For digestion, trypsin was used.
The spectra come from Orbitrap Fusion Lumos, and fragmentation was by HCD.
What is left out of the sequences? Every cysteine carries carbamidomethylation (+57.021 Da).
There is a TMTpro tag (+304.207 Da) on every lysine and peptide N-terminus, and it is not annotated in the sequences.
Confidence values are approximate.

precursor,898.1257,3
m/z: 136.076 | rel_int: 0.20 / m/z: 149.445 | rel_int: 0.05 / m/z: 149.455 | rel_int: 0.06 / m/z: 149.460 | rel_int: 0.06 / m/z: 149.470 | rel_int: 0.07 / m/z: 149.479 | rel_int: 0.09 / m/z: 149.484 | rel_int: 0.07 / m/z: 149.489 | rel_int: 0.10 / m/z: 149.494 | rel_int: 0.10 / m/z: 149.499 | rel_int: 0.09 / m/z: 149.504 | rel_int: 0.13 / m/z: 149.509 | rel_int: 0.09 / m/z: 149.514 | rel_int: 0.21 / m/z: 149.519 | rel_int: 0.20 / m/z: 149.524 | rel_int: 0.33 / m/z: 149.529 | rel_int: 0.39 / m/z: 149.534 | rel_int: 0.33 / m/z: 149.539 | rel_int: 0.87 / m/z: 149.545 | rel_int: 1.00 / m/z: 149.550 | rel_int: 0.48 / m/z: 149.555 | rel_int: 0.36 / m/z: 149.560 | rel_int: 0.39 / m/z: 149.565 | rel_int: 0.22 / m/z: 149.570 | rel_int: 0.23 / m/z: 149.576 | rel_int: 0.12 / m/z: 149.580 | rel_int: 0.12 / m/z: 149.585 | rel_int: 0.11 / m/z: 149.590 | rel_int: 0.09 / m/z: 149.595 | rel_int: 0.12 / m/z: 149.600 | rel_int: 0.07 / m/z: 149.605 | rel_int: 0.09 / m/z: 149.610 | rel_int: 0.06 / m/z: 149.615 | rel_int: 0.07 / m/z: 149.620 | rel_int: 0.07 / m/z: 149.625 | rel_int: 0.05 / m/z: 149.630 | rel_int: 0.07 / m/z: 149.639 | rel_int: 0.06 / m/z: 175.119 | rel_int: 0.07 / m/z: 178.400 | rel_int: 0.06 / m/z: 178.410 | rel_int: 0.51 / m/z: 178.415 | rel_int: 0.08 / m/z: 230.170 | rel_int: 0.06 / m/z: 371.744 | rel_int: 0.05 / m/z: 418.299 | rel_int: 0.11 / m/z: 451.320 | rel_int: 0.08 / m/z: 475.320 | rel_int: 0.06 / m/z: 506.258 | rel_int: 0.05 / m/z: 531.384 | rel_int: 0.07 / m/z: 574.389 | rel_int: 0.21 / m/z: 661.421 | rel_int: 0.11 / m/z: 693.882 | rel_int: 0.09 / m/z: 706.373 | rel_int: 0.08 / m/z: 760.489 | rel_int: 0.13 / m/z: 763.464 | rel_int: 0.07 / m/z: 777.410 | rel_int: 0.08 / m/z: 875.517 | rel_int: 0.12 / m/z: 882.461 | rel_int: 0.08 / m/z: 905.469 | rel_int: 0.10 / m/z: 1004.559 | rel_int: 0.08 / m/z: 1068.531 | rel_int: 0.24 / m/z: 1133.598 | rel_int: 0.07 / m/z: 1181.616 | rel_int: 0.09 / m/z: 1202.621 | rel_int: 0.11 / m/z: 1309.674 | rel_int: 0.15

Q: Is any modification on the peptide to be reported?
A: No modifications to list.

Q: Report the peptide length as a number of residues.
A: It contains 22 residues.

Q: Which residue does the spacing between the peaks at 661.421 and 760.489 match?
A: That is a gap of 99.068, so it matches valine (V) (residue mass 99.068).

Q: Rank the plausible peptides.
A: GLVSVDEESYGALYQATVETTR (near certain)

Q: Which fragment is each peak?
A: [(136.076, "immonium Y"), (175.119, "y1"), (475.320, "b2"), (506.258, "y4"), (574.389, "b3"), (661.421, "b4"), (706.373, "y6"), (760.489, "b5"), (777.410, "y7"), (875.517, "b6"), (905.469, "y8"), (1004.559, "b7"), (1068.531, "y9"), (1133.598, "b8"), (1181.616, "y10"), (1202.621, "b9-H2O"), (1309.674, "y12")]

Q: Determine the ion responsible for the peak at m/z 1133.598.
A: Assignment for m/z 1133.598: b8, i.e. the first 8 residues (GLVSVDEE), charge 1+.